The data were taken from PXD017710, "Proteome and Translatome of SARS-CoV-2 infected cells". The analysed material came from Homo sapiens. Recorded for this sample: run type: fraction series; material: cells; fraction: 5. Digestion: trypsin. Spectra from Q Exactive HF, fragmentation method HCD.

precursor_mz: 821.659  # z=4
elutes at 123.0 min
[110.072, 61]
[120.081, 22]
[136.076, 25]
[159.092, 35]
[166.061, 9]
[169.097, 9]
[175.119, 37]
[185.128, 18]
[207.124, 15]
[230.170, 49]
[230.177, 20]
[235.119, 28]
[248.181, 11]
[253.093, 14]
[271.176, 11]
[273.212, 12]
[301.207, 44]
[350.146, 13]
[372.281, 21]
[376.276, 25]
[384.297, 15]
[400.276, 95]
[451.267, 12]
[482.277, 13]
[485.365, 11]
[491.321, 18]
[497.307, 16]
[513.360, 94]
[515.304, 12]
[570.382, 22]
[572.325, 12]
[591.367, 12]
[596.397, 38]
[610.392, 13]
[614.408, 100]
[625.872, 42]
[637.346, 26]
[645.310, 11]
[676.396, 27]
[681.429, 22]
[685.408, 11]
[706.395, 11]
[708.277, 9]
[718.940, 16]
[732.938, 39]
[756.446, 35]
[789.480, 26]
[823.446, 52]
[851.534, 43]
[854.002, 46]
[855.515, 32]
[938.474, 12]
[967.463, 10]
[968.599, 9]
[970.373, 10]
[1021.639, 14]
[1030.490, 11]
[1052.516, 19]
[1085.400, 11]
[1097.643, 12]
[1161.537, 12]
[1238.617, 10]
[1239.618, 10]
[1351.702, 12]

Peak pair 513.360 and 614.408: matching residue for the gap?
For a gap of 101.048, the match is threonine (T), with residue mass 101.048.

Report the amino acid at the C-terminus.
The residue is arginine (R).

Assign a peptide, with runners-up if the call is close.
(+229.16)-AVITPHDFDEC(+57.02)RFDISVNDSVWYLR, probability 0.99

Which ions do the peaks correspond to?
110.072	H immonium
120.081	F immonium
136.076	Y immonium
159.092	W immonium
175.119	y1
207.124	int(PH-CO)
230.170	cleaved tag
235.119	int(PH)
253.093	int(HD)
271.176	y2-NH3
273.212	a1
301.207	b1
350.146	int(PHD)
372.281	a2
400.276	b2
451.267	y3
482.277	b7^2+
485.365	a3
513.360	b3
596.397	b4-H2O
614.408	b4
637.346	y4
823.446	y6
938.474	y7
1052.516	y8
1238.617	y10
1239.618	y10 isotope
1351.702	y11

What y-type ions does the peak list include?
y1, y3, y4, y6, y7, y8, y10 and y11.